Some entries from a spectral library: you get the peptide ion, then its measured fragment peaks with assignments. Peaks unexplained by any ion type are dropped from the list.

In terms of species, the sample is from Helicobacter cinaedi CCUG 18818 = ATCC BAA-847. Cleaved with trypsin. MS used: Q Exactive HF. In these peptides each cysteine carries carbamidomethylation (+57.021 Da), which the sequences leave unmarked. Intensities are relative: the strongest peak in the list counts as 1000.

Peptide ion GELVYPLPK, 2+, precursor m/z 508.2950
    829.525; 148 y7
    716.431; 234 y6
    617.365; 538 y5
    454.302; 432 y4
    374.208; 64 int. YPL
    357.249; 70 y3
    300.155; 272 b3
    272.159; 76 a3
    263.141; 113 int. VY
    261.124; 71 int. YP
    244.166; 1000 y2
    233.131; 85 int. YP-CO
    226.155; 139 y2-H2O
    213.160; 131 int. LV
    211.143; 148 int. PL
    187.071; 448 b2
    185.165; 254 int. LV-CO
    183.149; 238 int. PL-CO
    159.077; 339 a2
    147.113; 331 y1
    136.076; 324 imm(Y)
    130.087; 133 y1-NH3
    129.102; 651 y1-H2O
    102.055; 104 imm(E)
Posterior probability: 99%

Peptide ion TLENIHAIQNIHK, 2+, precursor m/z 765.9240
    1247.664; 274 b11
    1134.580; 290 b10
    1020.542; 137 b9
    960.533; 867 y8
    892.491; 166 b8
    823.480; 380 y7
    779.404; 347 b7
    756.928; 101 p-H2O^2
    752.438; 218 y6
    708.369; 159 b6
    692.875; 88 b12^2
    680.373; 97 a6
    658.863; 110 y11^2
    639.358; 198 y5
    571.305; 140 b5
    511.294; 106 y4
    480.773; 299 y8^2
    458.224; 316 b4
    344.182; 109 b3
    284.171; 458 y2
    266.161; 283 y2-H2O
    251.150; 98 int. IH
    244.093; 212 int. EN
    226.081; 135 int. EN-H2O
    215.139; 460 b2
    187.144; 747 a2
    147.113; 275 y1
    130.086; 170 y1-NH3
    129.102; 517 y1-H2O
    110.071; 1000 imm(H)
    102.055; 49 imm(E)
Posterior probability: 99%

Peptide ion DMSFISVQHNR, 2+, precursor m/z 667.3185
    1087.566; 280 y9
    1070.537; 32 y9-NH3
    1000.533; 209 y8
    853.465; 492 y7
    836.444; 52 y7-NH3
    740.380; 1000 y6
    723.353; 97 y6-NH3
    653.350; 187 y5
    554.280; 227 y4
    537.258; 36 y4-NH3
    500.771; 32 y8^2
    481.176; 35 b4
    463.164; 135 b4-H2O
    427.233; 58 y7^2
    426.221; 133 y3
    409.194; 48 y3-NH3
    370.693; 63 y6^2
    334.107; 249 b3
    316.096; 454 b3-H2O
    289.162; 78 y2
    247.075; 267 b2
    235.108; 90 int. SF
    219.080; 367 a2
    207.113; 107 int. SF-CO
    201.123; 32 int. IS
    175.119; 82 y1
    120.081; 145 imm(F)
    110.072; 56 imm(H)
Posterior probability: 99%

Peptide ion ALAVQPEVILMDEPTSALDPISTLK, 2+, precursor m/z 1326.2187
    2169.117; 60 y20
    1843.957; 92 y17
    1730.884; 175 y16
    1617.800; 192 y15
    1486.763; 207 y14
    1371.738; 134 y13
    1353.709; 59 y13-H2O
    1242.697; 423 y12
    1140.593; 50 y21-NH3^2
    1044.592; 55 y10
    957.548; 73 y9
    921.533; 61 b9
    886.520; 81 y8
    808.457; 122 b8
    773.443; 146 y7
    709.386; 49 b7
    658.414; 1000 y6
    585.290; 95 int. PTSALD
    552.341; 154 int. PEVIL
    483.295; 140 b5
    455.299; 61 a5
    448.279; 157 y4
    439.257; 210 int. PEVI
    412.256; 55 int. LAVQ
    361.244; 50 y3
    355.234; 317 b4
    327.239; 233 a4
    326.171; 381 int. PEV
    299.171; 176 int. AVQ
    298.177; 52 int. PIS
    256.166; 732 b3
    228.134; 134 int. VQ
    227.103; 156 int. PE
    211.143; 51 int. PI
    185.129; 328 b2
    171.113; 129 int. AV
    157.134; 114 a2
    143.118; 96 int. AV-CO
Posterior probability: 99%